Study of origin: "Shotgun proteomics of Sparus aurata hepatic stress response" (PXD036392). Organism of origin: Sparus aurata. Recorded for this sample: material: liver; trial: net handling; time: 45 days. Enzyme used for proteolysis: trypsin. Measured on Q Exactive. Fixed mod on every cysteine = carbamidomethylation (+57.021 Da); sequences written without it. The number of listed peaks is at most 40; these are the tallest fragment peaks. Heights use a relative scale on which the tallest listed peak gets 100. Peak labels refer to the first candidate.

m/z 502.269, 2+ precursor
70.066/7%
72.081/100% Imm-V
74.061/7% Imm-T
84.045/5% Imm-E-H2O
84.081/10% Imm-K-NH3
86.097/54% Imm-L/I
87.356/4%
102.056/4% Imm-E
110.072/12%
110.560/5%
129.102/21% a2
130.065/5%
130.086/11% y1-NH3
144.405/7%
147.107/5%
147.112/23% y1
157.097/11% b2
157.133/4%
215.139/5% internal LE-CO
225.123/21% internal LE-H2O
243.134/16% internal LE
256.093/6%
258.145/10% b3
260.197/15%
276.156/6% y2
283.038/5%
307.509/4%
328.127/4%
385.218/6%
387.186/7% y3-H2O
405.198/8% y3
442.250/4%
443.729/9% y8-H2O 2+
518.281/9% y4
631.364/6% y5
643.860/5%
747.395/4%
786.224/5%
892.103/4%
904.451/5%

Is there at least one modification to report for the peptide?
No modification to report.

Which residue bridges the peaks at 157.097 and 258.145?
The gap is 101.048, which matches threonine (T), residue mass 101.048.

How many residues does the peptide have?
Residues: 9.

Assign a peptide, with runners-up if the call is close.
#1 VGTDILEEK (99%)

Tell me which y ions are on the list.
y1, y2, y3, y4 and y5.